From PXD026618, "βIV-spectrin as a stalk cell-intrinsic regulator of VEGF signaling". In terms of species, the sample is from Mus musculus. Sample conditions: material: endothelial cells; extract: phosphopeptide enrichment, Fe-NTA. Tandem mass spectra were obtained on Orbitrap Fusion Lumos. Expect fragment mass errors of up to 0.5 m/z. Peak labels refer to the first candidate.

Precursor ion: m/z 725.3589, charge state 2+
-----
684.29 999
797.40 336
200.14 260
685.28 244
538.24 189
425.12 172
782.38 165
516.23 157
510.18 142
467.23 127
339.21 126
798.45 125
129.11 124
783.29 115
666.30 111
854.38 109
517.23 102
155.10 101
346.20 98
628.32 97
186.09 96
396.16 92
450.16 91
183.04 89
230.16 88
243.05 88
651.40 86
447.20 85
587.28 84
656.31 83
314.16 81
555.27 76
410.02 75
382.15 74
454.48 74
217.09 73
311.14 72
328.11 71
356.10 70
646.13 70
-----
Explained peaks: 346.20 = y(4) | 447.20 = y(5) +T | 685.28 = y(7) +AS[Phospho] | 782.38 = y(8) +P | 129.11 = b(2) +GA | 200.14 = b(3) +A | 328.11 = b(4) +Q | 555.27 = b(6) +NI | 516.23 = y(6)-H3PO4 | 587.28 = y(7)-H3PO4 | 684.29 = y(8)-H3PO4 | 797.40 = y(9)-H3PO4 | 311.14 = b(4)-NH3 | 425.12 = b(5)-NH3 | 538.24 = b(6)-NH3 | 651.40 = b(7)-NH3 | 798.45 = y(9)-H3PO4 isotope
Candidate: GAAQNIIPAS[Phospho]TGAAK, probable, 85% / GAAQNIIPAST[Phospho]GAAK, unlikely, 15%
The doubt is over which residue is modified.
Modifications: phosphorylation on S10 | Monoisotopic mass: 1448.7025 Da | Error: +0.5 ppm